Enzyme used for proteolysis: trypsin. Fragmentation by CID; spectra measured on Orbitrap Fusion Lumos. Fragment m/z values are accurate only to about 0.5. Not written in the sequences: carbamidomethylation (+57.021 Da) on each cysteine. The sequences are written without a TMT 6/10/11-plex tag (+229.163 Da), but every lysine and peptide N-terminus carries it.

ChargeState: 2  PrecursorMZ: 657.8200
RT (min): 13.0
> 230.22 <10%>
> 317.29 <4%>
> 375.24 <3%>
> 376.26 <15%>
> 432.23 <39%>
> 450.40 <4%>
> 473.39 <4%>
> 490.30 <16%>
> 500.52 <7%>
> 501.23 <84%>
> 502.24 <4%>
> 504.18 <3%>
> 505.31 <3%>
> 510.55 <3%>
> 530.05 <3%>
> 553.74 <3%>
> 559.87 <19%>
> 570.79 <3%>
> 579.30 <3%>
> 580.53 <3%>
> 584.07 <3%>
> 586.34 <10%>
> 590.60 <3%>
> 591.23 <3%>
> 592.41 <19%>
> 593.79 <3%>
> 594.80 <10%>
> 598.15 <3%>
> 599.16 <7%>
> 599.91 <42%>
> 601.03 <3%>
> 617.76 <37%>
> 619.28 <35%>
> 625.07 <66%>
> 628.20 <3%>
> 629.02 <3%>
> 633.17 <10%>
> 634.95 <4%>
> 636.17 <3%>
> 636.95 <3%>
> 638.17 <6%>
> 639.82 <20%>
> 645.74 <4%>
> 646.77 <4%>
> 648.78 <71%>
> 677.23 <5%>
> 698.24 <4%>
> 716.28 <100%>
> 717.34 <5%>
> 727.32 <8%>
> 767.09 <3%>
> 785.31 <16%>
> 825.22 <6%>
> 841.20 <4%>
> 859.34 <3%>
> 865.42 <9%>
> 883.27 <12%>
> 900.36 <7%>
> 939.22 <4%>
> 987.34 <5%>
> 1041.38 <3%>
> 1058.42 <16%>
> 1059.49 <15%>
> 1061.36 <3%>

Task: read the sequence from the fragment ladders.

Given a precursor m/z of 657.8200 and a charge of 2+, the neutral mass equals 1313.625 Da.

The y series is read from the C-terminus and starts from water plus a proton (19.018):
y1 376.26: +357.24 = K(+229.16)
y2 490.30: +114.04 = N
y3 619.28: +128.98 = E
y4 716.28: +97.00 = P
y 883.27: +166.99 = a gap (residues unknown)
Spacing between the final y ion and MH+: 431.36 = perhaps A + M, or D + S, or T + T, after taking off the terminal +229.16 (order unknown)

b series, read from the N-terminus, starting from a proton (1.007):
b1 317.29: +316.28 = S with the terminal +229.16
b2 432.23: +114.94 = D
b 599.16: +166.93 = a gap (residues unknown)
b 825.22: +226.06 = perhaps E + P, or L/I + L/I (order unknown)
b 939.22: +114.00 = N
Delta mass, final b ion to full peptide (MH+ minus water): 357.40 = K(+229.16)

What the steps support is SD<166.93>PENK; they leave the rest open.

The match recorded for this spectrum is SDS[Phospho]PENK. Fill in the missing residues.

166.93: S[Phospho], 166.998 by calculation
The peptide's calculated mass is 1313.627 Da.

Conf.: 0.99
Ions assigned: b1 at 317.29 | y1 at 376.26 | b2 at 432.23 | y2 at 490.30 | b3-H3PO4 at 501.23 | b3-H3PO4 13C at 502.24 | b4-H3PO4 at 598.15 | b3 at 599.16 | y3 at 619.28 | p-H2O 2+ at 648.78 | y4 at 716.28 | y4 13C at 717.34 | b5-H3PO4 at 727.32 | y5-H3PO4 at 785.31 | b5 at 825.22 | b6-H3PO4 at 841.20 | y5-H2O at 865.42 | y5 at 883.27 | y6-H3PO4 at 900.36 | b6 at 939.22